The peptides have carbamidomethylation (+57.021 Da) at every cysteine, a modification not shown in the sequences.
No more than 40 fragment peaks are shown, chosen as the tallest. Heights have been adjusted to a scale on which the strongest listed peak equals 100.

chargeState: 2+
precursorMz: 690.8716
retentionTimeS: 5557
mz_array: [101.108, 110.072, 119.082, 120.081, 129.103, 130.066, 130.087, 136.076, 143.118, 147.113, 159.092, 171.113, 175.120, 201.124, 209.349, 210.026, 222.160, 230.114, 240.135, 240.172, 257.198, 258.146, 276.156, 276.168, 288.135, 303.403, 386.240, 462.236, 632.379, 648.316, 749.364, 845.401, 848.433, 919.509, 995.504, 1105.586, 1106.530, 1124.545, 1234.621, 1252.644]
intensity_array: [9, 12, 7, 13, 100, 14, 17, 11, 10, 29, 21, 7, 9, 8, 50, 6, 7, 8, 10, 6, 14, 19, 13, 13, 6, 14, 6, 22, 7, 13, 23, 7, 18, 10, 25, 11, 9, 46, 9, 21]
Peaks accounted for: 147.11 (y1+ +K), 276.16 (y2+ +E), 462.24 (y3+ +W), 648.32 (y4+ +W), 749.36 (y5+ +T), 848.43 (y6+ +V), 995.50 (y7+ +F), 1124.55 (y8+ +E), 1252.64 (y9+ +K), 257.20 (b2+ +KK), 386.24 (b3+ +E), 632.38 (b5+ +FV), 919.51 (b7+ +TW), 1105.59 (b8+ +W), 1234.62 (b9+ +E), 129.10 (y1-H2O+), 130.09 (y1-NH3+), 258.15 (y2-H2O+), 1106.53 (y8-H2O+), 240.17 (b2-NH3+), 101.11 (a1+), 201.12 (internal-VT), 288.14 (internal-TW), 120.08 (imm. F), 159.09 (imm. W)
Best match: KKEFVTWWEK
Estimated confidence: high, 99%
Lower-ranked matches: n/a
Modified residues: none; Share of listed intensity explained: 72%; Backbone bonds with an ion: 9 of 9; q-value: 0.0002; Source protein: NADH dehydrogenase [ubiquinone] 1 beta subcomplex subunit 9 (ND-B22, Q9VJZ4); Protein positions: 122-131; Species: Drosophila melanogaster; Precursor neutral mass: 1379.729 Da; Residues the ladder does not order: none

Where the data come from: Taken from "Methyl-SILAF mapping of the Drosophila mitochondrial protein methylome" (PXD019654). The origin of the sample is Drosophila melanogaster. The proteins underwent trypsin digestion. Fragmentation by HCD.